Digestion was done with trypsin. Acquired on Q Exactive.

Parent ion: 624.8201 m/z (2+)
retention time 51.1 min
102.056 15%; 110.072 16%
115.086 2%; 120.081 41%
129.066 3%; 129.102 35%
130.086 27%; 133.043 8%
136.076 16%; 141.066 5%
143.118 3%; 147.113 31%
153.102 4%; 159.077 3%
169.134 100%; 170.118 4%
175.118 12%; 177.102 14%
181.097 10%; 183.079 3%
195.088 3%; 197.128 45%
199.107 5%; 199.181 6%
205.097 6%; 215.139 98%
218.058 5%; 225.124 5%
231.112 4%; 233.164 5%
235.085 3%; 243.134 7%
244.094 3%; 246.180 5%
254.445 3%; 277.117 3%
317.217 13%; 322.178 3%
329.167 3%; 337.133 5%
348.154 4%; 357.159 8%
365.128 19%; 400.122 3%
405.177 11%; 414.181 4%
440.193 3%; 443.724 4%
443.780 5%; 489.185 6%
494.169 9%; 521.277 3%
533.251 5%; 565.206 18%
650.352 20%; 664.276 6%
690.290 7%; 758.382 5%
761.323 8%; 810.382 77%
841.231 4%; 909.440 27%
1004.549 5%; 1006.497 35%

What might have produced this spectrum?
#1 ELPVC(cam)GFEAVK (99%)

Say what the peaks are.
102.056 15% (a1+); 110.072 16% (n/a)
115.086 2% (n/a); 120.081 41% (imm(F))
129.066 3% (n/a); 129.102 35% (y1-H2O+)
130.086 27% (y1-NH3+); 133.043 8% (imm(C(cam)))
136.076 16% (n/a); 141.066 5% (n/a)
143.118 3% (n/a); 147.113 31% (y1+)
153.102 4% (n/a); 159.077 3% (n/a)
169.134 100% (PV-CO internal); 170.118 4% (n/a)
175.118 12% (n/a); 177.102 14% (GF-CO internal)
181.097 10% (n/a); 183.079 3% (n/a)
195.088 3% (n/a); 197.128 45% (PV internal)
199.107 5% (n/a); 199.181 6% (n/a)
205.097 6% (GF internal); 215.139 98% (a2+)
218.058 5% (C(cam)G internal); 225.124 5% (b2-H2O+)
231.112 4% (n/a); 233.164 5% (n/a)
235.085 3% (n/a); 243.134 7% (b2+)
244.094 3% (n/a); 246.180 5% (y2+)
254.445 3% (n/a); 277.117 3% (FE internal)
317.217 13% (y3+); 322.178 3% (b3-H2O+)
329.167 3% (n/a); 337.133 5% (n/a)
348.154 4% (FEA internal); 357.159 8% (PVC(cam) internal)
365.128 19% (C(cam)GF internal); 400.122 3% (n/a)
405.177 11% (GFEA internal); 414.181 4% (PVC(cam)G internal)
440.193 3% (n/a); 443.724 4% (n/a)
443.780 5% (n/a); 489.185 6% (n/a)
494.169 9% (C(cam)GFE internal); 521.277 3% (n/a)
533.251 5% (n/a); 565.206 18% (n/a)
650.352 20% (y6+); 664.276 6% (n/a)
690.290 7% (PVC(cam)GFE internal); 758.382 5% (n/a)
761.323 8% (n/a); 810.382 77% (y7+)
841.231 4% (n/a); 909.440 27% (y8+)
1004.549 5% (n/a); 1006.497 35% (y9+)

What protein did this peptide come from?
RNA methyltransferase (FUT82_13340, A0A0B7GWY4, Treponema phagedenis), residues 8 to 18; number of other genes with the same peptide: 1.

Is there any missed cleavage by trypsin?
No missed sites.